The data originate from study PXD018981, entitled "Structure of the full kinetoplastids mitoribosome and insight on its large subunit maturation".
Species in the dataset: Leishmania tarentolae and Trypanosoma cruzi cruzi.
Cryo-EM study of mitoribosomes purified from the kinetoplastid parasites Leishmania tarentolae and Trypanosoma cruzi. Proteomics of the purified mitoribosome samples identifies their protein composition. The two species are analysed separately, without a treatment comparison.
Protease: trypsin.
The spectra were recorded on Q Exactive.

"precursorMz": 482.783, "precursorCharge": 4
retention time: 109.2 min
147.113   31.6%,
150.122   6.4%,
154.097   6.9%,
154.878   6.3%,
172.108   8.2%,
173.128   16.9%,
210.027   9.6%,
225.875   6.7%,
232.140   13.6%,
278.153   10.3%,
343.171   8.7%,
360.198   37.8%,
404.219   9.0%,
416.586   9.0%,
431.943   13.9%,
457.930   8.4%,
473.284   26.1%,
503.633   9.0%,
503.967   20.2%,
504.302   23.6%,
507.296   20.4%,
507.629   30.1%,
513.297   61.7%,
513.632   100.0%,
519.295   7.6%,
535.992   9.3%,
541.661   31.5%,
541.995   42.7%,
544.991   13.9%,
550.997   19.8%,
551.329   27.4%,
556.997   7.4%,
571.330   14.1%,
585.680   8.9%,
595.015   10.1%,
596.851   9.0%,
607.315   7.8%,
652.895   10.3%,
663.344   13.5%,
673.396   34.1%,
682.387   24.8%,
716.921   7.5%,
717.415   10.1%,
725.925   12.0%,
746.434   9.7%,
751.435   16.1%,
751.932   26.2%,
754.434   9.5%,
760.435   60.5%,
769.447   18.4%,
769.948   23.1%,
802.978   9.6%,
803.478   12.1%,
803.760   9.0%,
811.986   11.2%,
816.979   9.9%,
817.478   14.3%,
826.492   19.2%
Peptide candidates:
* SLRPLDRRTIIESIMK (high, 90%)
PTMs: none
Chemical formula: C83H150N26O24S
Monoisotopic mass: 1927.1037 Da
Matched intensity: 44%
Bonds covered: 6 of 15
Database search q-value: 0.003
Neutral mass: 1927.103 Da
Order not shown by the fragments: S1-D6, R7-I11
Fragment assignments: 147.113 [y1], 173.128 [a2], 278.153 [y2], 513.297 [b13^3], 513.632 [b13^3 iso1], 550.997 [b14^3], 551.329 [b14^3 iso1], 607.315 [y5], 652.895 [b11-NH3^2], 682.387 [b6], 716.921 [b12-H2O^2], 717.415 [b12-NH3^2], 725.925 [b12^2], 760.435 [b13-H2O^2], 769.447 [b13^2], 769.948 [b13^2 iso1], 816.979 [b14-H2O^2], 817.478 [b14-NH3^2]